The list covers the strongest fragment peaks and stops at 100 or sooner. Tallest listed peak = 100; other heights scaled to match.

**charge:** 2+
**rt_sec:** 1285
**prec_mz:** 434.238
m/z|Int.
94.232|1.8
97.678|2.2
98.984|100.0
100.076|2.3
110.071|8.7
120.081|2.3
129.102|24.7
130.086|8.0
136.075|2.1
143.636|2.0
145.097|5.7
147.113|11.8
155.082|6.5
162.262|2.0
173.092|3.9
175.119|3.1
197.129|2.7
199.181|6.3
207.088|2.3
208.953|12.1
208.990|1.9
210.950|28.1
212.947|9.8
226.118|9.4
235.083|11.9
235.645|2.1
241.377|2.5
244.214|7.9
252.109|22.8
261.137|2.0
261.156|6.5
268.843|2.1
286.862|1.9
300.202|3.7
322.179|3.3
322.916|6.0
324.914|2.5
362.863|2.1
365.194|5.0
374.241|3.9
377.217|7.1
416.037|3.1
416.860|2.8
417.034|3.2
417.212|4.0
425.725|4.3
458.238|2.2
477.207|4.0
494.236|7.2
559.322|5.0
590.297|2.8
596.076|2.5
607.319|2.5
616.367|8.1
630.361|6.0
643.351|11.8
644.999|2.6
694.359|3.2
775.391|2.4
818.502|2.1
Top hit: NHIELNK (very high)
Mods: none
Assigned peaks:
m/z 147.11: y1
m/z 261.16: y2
m/z 374.24: y3
m/z 616.37: y5
m/z 377.22: y6++
m/z 252.11: b2
m/z 365.19: b3
m/z 494.24: b4
m/z 607.32: b5
m/z 129.10: y1-H2O
m/z 130.09: y1-NH3
m/z 235.08: b2-NH3
m/z 477.21: b4-NH3
m/z 590.30: b5-NH3
m/z 425.73: prec-NH3++
m/z 110.07: imm(H)

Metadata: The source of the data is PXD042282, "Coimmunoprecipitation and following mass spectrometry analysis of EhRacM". organism=Entamoeba histolytica HM-1:IMSS. Recorded for this sample: strain: HM-1:IMSS; material: trophozoites; genotype: HA-EhRacM overexpression; treatment: DSP crosslinking; medium: BIS medium; extract: anti-HA co-immunoprecipitation eluate. Proteolysis was carried out with trypsin. Acquired on Orbitrap Fusion Lumos.